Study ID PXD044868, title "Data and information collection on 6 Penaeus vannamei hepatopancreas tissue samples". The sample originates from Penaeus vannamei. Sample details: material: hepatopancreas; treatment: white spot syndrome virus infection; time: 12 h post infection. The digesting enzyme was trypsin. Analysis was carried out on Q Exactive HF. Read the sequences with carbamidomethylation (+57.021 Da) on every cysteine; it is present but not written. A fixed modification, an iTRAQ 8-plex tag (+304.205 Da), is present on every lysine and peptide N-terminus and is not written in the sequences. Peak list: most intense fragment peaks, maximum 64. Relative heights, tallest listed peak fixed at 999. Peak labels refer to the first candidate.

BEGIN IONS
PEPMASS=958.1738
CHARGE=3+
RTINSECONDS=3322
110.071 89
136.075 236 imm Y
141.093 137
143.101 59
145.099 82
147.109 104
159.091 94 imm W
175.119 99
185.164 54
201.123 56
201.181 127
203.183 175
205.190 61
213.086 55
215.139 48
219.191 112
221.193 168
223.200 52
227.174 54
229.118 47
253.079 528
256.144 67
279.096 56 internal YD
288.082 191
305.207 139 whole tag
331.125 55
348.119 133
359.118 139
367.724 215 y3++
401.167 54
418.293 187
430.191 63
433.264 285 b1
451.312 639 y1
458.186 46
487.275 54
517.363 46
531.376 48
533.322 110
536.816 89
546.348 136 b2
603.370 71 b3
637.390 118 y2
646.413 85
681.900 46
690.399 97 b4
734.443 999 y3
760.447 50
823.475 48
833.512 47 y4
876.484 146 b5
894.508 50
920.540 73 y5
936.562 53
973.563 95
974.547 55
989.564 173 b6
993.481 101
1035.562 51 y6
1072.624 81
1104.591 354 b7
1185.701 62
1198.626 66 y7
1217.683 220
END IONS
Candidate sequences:
* QLGSWLDVNGEAVYDSVPWK via the M+1 peak (45%)
* QLGSWLDVN[+0.9840]GEAVYDSVPWK (40%)
Source protein: Putative alpha-L-fucosidase (C7M84_010471, A0A3R7PGP7)
Protein positions: 344-363